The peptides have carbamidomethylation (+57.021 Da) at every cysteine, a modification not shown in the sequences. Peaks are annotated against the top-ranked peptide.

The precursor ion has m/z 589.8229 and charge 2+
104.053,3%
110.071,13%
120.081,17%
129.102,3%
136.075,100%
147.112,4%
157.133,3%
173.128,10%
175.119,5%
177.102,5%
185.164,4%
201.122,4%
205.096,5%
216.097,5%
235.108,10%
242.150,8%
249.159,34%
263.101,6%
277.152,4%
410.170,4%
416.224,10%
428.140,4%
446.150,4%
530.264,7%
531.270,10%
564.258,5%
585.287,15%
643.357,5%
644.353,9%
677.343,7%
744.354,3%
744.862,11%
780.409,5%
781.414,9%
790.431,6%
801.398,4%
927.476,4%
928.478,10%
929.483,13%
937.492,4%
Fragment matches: 147.11 is y1 +K; 564.26 is y5; 677.34 is y6 +L; 790.43 is y7 +L; 937.49 is y8 +F; 242.15 is b3 +GAL; 129.10 is y1-H2O; 120.08 is imm F
Best hit: GALFLLSTNDK (fairly high, 90%)
PTMs: none
Elemental formula: C53H87N13O17
Intensity explained: 14%
Bonds covered: 5 of 10
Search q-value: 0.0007
Neutral mass: 1177.631 Da

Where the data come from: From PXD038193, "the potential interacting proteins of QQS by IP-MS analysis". Biological source: Arabidopsis thaliana. Conditions of this sample: material: anthers; time: flower stage 12-15; genotype: QQS overexpression (35S:QQS-Flag); extract: anti-FLAG immunoprecipitation. Digestion was done with trypsin. These are HCD spectra acquired on LTQ.